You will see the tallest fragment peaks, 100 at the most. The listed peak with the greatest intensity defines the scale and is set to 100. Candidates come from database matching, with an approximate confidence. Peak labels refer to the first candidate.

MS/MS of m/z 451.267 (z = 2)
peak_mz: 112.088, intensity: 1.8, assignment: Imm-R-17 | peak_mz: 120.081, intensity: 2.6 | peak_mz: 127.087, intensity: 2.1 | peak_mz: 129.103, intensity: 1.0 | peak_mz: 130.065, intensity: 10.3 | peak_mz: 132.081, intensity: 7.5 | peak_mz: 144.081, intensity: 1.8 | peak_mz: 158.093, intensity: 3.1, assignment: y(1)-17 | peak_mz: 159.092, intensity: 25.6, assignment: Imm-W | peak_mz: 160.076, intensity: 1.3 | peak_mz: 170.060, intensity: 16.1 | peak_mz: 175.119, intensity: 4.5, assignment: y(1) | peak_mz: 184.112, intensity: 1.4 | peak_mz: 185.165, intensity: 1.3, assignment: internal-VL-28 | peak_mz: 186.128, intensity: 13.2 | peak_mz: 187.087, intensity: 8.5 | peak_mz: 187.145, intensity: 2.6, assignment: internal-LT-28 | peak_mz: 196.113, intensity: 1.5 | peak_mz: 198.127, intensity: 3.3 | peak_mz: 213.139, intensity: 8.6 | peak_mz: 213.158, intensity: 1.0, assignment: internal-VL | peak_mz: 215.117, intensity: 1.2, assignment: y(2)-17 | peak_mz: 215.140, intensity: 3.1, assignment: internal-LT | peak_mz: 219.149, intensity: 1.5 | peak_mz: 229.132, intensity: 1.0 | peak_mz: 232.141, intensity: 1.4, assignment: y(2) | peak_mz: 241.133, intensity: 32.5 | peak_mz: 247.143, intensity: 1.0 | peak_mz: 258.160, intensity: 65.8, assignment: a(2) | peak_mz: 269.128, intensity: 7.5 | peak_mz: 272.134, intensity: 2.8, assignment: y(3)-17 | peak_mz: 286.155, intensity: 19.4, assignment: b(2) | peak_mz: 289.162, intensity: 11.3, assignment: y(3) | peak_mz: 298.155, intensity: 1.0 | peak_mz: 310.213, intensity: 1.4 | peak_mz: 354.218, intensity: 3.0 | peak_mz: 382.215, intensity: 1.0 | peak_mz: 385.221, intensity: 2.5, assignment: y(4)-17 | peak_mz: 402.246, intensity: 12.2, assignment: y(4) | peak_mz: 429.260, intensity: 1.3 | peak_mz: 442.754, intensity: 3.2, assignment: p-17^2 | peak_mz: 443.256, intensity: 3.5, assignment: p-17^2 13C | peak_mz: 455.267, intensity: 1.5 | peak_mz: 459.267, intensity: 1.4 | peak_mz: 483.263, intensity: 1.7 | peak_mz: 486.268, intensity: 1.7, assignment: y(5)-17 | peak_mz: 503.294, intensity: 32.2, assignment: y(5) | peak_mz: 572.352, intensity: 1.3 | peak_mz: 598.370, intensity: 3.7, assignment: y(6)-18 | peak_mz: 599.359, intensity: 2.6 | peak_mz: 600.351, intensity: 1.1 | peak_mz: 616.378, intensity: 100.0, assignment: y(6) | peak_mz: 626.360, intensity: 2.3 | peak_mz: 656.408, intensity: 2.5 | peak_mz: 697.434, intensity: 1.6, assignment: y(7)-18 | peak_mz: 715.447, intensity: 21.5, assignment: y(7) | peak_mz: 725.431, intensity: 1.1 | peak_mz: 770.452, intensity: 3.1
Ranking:
* WVLTLGGR, probability 99%
Explained intensity: 69% | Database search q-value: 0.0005 | Protein: TonB-dependent siderophore receptor family protein (C7S16_0599, A0AAW9D3B9) | Position in protein: 468-475 | Protein's organism: Burkholderia thailandensis | Neutral mass: 900.519 Da

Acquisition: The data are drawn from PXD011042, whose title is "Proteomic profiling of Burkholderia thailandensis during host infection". Organisms in this study: Homo sapiens and Burkholderia thailandensis. The sample: extract: total lysate (input); fraction: gel band 9. Protein cleavage by trypsin. Instrument used: Q Exactive.